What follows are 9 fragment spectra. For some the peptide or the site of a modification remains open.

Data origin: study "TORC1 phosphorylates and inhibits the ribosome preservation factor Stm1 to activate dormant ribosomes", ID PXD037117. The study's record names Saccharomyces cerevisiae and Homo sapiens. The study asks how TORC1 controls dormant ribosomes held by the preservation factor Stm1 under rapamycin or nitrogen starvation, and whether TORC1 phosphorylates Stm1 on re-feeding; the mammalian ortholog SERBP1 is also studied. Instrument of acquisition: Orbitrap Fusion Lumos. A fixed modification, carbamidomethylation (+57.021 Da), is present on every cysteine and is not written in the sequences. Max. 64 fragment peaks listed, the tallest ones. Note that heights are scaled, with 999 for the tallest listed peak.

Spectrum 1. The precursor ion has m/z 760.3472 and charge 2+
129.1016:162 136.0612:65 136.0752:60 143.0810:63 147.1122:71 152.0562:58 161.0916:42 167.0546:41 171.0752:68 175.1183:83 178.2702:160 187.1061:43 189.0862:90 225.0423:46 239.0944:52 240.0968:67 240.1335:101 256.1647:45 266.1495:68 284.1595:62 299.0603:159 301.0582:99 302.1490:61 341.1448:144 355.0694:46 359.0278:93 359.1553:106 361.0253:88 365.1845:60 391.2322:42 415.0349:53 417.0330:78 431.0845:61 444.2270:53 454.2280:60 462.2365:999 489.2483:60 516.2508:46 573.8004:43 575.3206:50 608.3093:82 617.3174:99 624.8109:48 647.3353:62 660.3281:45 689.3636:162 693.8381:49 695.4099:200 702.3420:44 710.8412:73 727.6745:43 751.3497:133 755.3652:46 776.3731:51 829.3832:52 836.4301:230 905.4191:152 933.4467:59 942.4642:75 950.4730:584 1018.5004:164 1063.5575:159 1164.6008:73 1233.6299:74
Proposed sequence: STS[Phospho]TINFNIPSMK
Assignment confidence: 0.85
Competing matches: STST[Phospho]INFNIPSMK (0.05)
Mass error: +0.6 ppm; Residues the ladder does not order: S1-T2, S11-M12
Fragment annotation for the leading candidate: {"y4": 462.24, "y8": 950.47, "y7": 836.43, "y1-18": 129.10, "y6": 689.36, "y9": 1063.56, "b4-98": 359.16, "y11-98^2": 617.32, "b2": 189.09, "y11-98": 1233.63, "y10": 1164.60, "y1": 147.11, "b2-18": 171.08, "y3": 365.18, "int INFN": 489.25, "y8-17": 933.45, "y4-18": 444.23, "y5": 575.32, "y10-18^2": 573.80, "a2": 161.09}

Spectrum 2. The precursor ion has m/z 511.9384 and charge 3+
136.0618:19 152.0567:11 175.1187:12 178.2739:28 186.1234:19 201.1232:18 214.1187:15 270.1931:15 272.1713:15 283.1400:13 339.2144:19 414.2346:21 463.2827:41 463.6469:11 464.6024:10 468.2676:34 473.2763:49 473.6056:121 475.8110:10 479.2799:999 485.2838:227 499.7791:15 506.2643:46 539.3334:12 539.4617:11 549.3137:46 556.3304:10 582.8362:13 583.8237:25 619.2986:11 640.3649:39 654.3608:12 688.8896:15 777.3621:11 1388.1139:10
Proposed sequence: RLS[Phospho]VTLNNAGRPR
Assignment confidence: 0.99
Mass error: -0.2 ppm; Residues the ladder does not order: R1-L2, T5-N8, G10-R11
Fragment annotation: {"precursor-98^3": 479.28, "y4": 485.28, "y10^2": 549.31, "precursor-17^3": 506.26, "y12-98^2": 640.36, "y4-17": 468.27, "y11-98^2": 583.82, "b3-98": 339.21, "int VT": 201.12, "y2": 272.17, "b2": 270.19, "y9^2": 499.78, "b11-98^2": 582.84, "b5-98": 539.33, "y1": 175.12, "b5-18": 619.30, "y5": 556.33}

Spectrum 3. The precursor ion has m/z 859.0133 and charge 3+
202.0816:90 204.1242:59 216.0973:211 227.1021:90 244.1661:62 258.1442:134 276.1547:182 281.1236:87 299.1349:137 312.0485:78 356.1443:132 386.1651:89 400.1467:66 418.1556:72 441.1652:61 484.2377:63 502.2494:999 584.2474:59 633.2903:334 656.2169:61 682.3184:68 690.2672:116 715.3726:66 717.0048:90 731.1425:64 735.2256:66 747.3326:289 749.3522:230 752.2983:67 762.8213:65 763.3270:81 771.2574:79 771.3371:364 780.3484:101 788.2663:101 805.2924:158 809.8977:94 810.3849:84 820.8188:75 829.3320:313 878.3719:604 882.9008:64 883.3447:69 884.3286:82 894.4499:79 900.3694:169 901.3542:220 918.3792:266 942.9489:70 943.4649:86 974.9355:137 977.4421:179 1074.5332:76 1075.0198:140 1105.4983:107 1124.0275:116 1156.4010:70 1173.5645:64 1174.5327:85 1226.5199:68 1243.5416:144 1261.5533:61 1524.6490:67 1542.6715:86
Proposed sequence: SSENSNADLPSNSS[Phospho]QVMNMPEEK
Assignment confidence: 0.65
Competing matches: SSENSNADLPSNS[Phospho]SQVMNMPEEK (0.25); SSENSNADLPS[Phospho]NSSQVMNMPEEK (0.05)
Fragment annotation for the leading candidate: {"y4": 502.25, "y7": 878.37, "y5": 633.29, "y14^2": 829.33, "y6": 747.33, "b9": 918.38, "b9-17": 901.35, "y2": 276.15, "y8": 977.44, "b9-18": 900.37, "b8": 805.29, "int PSN": 299.13, "y2-18": 258.14, "int PEE": 356.14, "b7": 690.27, "y9": 1105.50, "y14-98^2": 780.35, "b8-17": 788.27, "int PE": 227.10, "int NS": 202.08, "int PSNS": 386.17, "int PSN-18": 281.12, "y14-17^2": 820.82, "b4": 418.16, "b4-18": 400.15, "y4-18": 484.24, "y11-98": 1261.55}

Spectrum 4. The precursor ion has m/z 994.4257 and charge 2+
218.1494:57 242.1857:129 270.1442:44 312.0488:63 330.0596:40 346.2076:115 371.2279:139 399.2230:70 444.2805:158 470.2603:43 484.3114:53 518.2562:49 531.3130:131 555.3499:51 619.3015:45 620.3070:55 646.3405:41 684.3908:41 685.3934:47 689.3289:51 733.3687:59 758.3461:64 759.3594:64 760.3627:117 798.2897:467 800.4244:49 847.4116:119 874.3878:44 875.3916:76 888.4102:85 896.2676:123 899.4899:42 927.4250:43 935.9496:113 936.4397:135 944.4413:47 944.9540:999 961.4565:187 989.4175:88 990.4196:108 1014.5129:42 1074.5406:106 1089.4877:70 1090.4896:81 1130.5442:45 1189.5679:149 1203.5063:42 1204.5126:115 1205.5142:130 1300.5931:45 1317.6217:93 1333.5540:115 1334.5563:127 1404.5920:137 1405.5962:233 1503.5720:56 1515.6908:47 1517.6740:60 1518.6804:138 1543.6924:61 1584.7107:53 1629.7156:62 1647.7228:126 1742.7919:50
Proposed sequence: LSSSS[Phospho]EQDLNNSDSPSIK
Assignment confidence: 0.55
Competing matches: LS[Phospho]SSSEQDLNNSDSPSIK (0.15); LSS[Phospho]SSEQDLNNSDSPSIK (0.15); LSSS[Phospho]SEQDLNNSDSPSIK (0.10)
Fragment annotation for the leading candidate: {"y9": 961.46, "y4": 444.28, "y11": 1189.57, "y5": 531.31, "y2-18": 242.19, "y8": 847.41, "y10": 1074.54, "y12": 1317.62, "y14-98^2": 758.35, "y7": 733.37, "y14-98": 1515.69, "y12-17": 1300.59, "b3-18": 270.14, "y6": 646.34}

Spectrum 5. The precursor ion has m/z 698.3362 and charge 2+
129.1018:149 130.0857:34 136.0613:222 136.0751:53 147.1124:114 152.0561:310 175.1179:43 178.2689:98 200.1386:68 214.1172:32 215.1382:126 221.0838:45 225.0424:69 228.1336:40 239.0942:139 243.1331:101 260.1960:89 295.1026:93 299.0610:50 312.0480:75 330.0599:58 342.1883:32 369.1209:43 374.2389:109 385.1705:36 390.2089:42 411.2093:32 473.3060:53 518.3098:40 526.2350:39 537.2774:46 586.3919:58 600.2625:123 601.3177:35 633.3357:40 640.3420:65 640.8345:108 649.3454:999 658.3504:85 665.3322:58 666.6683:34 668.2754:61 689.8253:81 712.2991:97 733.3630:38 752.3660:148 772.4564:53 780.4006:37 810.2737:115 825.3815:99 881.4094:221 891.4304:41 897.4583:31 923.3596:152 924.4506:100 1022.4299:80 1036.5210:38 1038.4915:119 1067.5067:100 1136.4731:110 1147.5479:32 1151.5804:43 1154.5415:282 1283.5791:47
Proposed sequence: RNAS[Phospho]DADIVNIK
Assignment confidence: 0.99
Mass error: +1.7 ppm; Residues the ladder does not order: R1-A3, S4-D5, A6-D7
Fragment annotation: {"precursor-98^2": 649.35, "b8": 923.36, "y1-18": 129.10, "b10-98": 1038.49, "b7": 810.27, "y1": 147.11, "b10": 1136.47, "y3": 374.24, "b9-98": 924.45, "b8-98": 825.38, "b7-98": 712.30, "y2": 260.20, "precursor-17^2": 689.83, "b9": 1022.43, "int NI-28": 200.14, "y5": 586.39, "y7": 772.46, "y4": 473.31, "b11-98": 1151.58, "int NI": 228.13, "b5-98": 526.24, "y1-17": 130.09, "int VN": 214.12, "b3": 342.19, "b4-98": 411.21}

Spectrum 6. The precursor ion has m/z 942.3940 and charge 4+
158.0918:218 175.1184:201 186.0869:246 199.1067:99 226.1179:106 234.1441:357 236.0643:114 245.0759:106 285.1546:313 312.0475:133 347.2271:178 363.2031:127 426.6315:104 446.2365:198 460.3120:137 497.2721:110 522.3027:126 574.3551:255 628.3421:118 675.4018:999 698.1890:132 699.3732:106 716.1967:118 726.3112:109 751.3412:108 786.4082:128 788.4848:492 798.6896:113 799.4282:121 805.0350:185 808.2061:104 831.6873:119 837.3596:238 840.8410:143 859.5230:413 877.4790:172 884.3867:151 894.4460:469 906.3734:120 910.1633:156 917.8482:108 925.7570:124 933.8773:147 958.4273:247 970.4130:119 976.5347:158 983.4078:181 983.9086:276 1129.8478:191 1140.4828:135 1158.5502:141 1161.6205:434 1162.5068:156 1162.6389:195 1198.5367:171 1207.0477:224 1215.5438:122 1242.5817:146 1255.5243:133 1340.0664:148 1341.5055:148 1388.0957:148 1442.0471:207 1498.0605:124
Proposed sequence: no confident match

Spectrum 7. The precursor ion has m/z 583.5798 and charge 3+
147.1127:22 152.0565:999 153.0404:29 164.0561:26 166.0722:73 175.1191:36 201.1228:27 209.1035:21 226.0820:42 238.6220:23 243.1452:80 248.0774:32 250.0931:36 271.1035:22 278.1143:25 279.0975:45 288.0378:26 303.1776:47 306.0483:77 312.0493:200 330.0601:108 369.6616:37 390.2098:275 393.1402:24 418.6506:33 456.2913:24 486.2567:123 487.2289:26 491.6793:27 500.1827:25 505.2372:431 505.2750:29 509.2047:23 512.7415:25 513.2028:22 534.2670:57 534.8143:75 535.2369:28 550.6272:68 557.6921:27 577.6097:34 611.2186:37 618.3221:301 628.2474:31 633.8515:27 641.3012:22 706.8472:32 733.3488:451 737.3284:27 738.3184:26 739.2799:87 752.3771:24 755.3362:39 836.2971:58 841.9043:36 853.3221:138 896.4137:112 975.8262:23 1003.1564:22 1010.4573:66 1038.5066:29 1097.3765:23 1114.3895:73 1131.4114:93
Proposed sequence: KNSS[Phospho]NQNYDIDSGAR
Assignment confidence: 0.50
Competing matches: KNS[Phospho]SNQNYDIDSGAR (0.50)
Fragment annotation for the leading candidate: {"y7": 733.35, "y5": 505.24, "y6": 618.32, "y4": 390.21, "b7": 853.32, "y8": 896.41, "b9": 1131.41, "b6": 739.28, "b2": 243.15, "b9-17": 1114.39, "y9": 1010.46, "b7-17": 836.30, "y3": 303.18, "int YD": 279.10, "b5": 611.22, "y1": 175.12, "b7-17^2": 418.65, "b9-17^2": 557.69, "y5-18": 487.23, "b8-17^2": 500.18, "int NY": 278.11, "int NYD": 393.14, "b6-98": 641.30}

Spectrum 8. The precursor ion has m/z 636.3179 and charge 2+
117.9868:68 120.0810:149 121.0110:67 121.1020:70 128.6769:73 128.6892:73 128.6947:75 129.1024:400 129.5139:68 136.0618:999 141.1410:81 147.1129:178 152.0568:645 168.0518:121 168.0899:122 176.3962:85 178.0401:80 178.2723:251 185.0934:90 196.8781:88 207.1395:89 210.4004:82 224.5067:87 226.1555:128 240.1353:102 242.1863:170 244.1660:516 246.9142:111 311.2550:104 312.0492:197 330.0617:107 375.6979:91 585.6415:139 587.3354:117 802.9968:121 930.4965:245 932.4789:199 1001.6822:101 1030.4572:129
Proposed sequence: no confident match

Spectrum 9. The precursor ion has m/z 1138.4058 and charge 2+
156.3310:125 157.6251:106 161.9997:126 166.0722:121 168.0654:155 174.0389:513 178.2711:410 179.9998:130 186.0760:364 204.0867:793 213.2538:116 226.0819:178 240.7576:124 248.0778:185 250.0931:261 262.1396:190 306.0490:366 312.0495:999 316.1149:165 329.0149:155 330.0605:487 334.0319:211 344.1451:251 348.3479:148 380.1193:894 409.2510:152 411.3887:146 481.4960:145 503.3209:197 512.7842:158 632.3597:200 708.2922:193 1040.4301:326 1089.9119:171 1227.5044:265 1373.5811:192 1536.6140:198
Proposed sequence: no confident match